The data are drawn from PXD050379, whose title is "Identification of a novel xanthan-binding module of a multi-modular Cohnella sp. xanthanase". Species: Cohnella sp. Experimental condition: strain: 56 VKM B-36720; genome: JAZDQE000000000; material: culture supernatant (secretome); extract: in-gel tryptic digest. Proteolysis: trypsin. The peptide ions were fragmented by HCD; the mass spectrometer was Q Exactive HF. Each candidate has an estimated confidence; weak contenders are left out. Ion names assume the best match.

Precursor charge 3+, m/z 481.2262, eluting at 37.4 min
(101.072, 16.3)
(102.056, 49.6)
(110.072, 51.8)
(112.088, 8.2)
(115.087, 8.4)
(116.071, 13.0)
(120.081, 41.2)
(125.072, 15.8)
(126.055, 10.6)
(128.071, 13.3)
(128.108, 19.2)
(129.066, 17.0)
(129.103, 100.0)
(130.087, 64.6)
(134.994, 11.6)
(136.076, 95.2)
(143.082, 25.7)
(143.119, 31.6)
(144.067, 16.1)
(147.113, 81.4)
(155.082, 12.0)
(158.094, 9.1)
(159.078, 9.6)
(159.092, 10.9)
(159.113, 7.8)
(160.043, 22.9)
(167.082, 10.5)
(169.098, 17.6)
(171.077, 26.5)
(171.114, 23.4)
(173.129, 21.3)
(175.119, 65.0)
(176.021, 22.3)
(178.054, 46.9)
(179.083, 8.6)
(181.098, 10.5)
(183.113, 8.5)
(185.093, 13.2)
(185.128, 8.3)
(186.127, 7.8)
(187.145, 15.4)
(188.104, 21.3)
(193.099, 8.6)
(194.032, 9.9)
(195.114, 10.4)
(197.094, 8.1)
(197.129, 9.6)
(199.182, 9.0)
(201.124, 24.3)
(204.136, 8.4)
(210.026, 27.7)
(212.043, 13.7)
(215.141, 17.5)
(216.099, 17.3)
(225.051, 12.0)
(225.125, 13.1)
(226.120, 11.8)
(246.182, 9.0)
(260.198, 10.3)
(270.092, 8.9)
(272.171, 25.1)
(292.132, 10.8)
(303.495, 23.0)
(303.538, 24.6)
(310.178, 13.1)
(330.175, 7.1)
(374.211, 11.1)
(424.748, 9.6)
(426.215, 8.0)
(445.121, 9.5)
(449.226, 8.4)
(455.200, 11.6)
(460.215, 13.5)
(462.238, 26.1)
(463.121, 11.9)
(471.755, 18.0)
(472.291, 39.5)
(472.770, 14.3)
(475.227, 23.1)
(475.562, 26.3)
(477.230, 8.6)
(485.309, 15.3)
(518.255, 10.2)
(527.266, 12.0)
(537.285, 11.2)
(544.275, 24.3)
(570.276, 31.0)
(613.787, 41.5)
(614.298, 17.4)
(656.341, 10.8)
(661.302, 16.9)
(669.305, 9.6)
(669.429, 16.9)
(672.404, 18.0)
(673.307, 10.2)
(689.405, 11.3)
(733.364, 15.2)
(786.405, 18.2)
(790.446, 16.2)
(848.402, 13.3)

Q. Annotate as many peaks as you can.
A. y_1 +K (147.113), y_2 +Y (310.178), y_4 +SF (544.275), y_5 +E (673.307), y_6 +L (786.405), y_7++ +H (462.238), y_9++ +SE (570.276), y_10++ +S (613.787), b_2 +NT (216.099), y_1-H2O (129.103), y_1-NH3 (130.087), a_2 (188.104), precursor-H2O+++ (475.227), immonium E (102.056), immonium H (110.072), immonium F (120.081), immonium Y (136.076), precursor-H2O+++ isotope (475.562)

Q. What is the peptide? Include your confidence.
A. NTSSEHLESFYK (prob. 0.99)

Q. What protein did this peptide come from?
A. Homoserine O-acetyltransferase (metA, A0ABT6TCU5, Cohnella hashimotonis), residues 79 to 90.

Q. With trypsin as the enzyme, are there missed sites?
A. No missed cleavages.

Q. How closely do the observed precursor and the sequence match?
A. Taking 481.2247 as the calculated m/z, the error equals +3.2 ppm.